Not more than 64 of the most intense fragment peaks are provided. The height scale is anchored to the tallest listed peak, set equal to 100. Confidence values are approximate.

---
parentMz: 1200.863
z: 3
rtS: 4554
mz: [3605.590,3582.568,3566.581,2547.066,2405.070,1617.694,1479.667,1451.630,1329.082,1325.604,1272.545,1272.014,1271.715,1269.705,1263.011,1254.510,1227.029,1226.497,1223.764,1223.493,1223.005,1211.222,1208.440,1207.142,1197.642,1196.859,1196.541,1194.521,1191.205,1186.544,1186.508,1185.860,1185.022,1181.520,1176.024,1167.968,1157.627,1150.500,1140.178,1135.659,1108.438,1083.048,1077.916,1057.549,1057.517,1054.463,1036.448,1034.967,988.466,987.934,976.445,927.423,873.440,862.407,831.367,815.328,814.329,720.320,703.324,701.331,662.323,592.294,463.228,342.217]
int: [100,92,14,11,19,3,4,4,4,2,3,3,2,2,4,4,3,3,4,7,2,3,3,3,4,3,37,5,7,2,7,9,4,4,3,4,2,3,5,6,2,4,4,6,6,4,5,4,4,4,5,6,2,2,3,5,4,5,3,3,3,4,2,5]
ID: AIGQSNEMLIVIDGM[Oxidation]PINNGNNTNDGTTAQSSGGR and a calcium ion in place of two protons (+37.947 Da), position not fixed by the fragments
Estimated probability: 40%
Alternative assignments: none
Peaks accounted for: 463.228 = y5 | 662.323 = y7 | 814.329 = b8-17 | 831.367 = b8 | 927.423 = b9-17 | 987.934 = y20^2 | 1036.448 = y11 | 1057.549 = b10 | 1150.500 = y12 | 1223.005 = y24^2 | 1269.705 = b12 | 1272.545 = y25^2 | 1329.082 = y26^2 | 1479.667 = b14

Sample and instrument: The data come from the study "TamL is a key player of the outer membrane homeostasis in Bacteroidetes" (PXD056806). Organism(s): Flavobacterium johnsoniae. Sample conditions: medium: CYE medium. Proteins were cut into peptides with trypsin. The instrument was timsTOF Pro.